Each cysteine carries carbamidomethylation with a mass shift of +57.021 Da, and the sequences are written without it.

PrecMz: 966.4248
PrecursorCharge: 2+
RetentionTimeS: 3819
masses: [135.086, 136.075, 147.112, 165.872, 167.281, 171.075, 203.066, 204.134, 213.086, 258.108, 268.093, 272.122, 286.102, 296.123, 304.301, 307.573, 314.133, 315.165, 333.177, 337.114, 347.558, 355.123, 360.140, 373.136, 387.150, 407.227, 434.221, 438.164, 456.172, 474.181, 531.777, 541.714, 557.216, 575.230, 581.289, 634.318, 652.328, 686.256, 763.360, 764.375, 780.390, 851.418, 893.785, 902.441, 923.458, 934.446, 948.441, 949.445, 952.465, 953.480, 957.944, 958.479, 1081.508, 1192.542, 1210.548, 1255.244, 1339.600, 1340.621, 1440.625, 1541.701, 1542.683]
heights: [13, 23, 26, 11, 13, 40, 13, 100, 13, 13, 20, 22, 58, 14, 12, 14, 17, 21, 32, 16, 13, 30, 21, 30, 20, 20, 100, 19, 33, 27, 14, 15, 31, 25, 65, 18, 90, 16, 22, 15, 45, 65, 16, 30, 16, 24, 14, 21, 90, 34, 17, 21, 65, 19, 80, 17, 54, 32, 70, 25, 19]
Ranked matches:
* DSTSTTEEETAQAFTEGK	99%
PTMs: none
Precursor error: +3.7 ppm
Explained intensity: 63%
Bonds covered: 15 of 17
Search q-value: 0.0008
Observed mass: 1930.835 Da
Fragment assignments: 147.112 (y(1)), 203.066 (b(2)), 204.134 (y(2)), 286.102 (b(3)-H2O), 315.165 (y(3)-H2O), 333.177 (y(3)), 360.140 (internal TEE), 373.136 (b(4)-H2O), 434.221 (y(4)), 474.181 (b(5)-H2O), 575.230 (b(6)-H2O), 581.289 (y(5)), 634.318 (y(6)-H2O), 652.328 (y(6)), 763.360 (y(7)-NH3), 780.390 (y(7)), 851.418 (y(8)), 934.446 (y(9)-H2O), 952.465 (y(9)), 1081.508 (y(10)), 1192.542 (y(11)-H2O), 1210.548 (y(11)), 1339.600 (y(12)), 1440.625 (y(13)), 1541.701 (y(14))

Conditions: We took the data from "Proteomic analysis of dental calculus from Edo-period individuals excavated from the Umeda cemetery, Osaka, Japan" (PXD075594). Proteins were proteolysed with trypsin. Instrument: Q Exactive Plus, HCD.